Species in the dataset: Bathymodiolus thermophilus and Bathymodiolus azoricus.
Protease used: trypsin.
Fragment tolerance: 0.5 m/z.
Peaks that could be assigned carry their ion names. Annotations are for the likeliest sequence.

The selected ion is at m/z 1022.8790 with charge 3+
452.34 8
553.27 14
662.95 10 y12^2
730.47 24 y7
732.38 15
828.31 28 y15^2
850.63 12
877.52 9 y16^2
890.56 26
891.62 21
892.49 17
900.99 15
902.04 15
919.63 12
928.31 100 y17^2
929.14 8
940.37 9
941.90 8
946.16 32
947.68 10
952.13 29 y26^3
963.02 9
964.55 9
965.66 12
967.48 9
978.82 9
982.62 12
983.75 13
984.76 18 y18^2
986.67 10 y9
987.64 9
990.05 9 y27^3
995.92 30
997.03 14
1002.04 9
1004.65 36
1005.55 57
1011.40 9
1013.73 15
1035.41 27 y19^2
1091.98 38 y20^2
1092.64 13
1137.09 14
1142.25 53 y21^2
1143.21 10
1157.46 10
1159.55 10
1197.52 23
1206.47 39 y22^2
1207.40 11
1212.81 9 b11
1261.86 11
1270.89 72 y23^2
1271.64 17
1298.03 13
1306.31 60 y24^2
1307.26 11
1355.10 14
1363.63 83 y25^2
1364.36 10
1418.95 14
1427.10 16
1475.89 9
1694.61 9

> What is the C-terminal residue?
Lysine (K)

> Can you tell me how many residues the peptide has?
The peptide is 28 residues long.

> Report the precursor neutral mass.
It comes to 3065.615 Da, via (m/z − 1.00728) × 3.

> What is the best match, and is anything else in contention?
VNQNAEQTITITVNDTPLQQKPSVNVSK
Confidence in the match: 90%